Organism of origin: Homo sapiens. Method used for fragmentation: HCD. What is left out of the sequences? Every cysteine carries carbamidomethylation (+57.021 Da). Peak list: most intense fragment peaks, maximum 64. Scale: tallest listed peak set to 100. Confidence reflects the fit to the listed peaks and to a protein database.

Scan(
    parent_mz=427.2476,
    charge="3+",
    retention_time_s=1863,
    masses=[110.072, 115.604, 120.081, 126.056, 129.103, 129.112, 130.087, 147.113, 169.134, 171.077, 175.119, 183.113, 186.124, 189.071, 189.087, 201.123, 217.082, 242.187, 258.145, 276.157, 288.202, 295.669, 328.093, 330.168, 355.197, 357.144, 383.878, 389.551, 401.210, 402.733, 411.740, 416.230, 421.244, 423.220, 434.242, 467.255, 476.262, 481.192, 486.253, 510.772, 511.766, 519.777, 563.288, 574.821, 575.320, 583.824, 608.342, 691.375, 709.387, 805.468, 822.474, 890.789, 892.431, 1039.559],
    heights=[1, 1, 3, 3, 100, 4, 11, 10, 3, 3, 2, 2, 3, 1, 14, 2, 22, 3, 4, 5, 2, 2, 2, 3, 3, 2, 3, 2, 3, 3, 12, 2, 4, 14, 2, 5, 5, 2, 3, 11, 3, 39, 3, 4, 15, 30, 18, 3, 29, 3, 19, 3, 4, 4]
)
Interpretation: LKSELTGKFEK - 0.99
Modified residues: none
Elemental formula: C58H98N14O18
Calculated mass: 1278.7184 Da
Matched intensity: 83%
Species: Homo sapiens
Order taken from the database: G7-K8
Peak annotations:
y1-H2O: 129.103
y9^2: 519.777
y10^2: 583.824
y6: 709.387
internal SE: 217.082
y7: 822.474
y5: 608.342
y3: 423.220
internal SE-CO: 189.087
y7^2: 411.740
y1-NH3: 130.087
y9-H2O^2: 510.772
y1: 147.113
y2: 276.157
y8-H2O^2: 467.255
y8^2: 476.262
precursor-H2O^3: 421.244
y10-H2O^2: 574.821
y2-H2O: 258.145
imm. F: 120.081
b2: 242.187
y7-H2O^2: 402.733
y6-H2O: 691.375
internal SEL: 330.168
y6^2: 355.197
internal GK: 186.124
y10^3: 389.551
internal TGKF: 434.242
y5-H2O^2: 295.669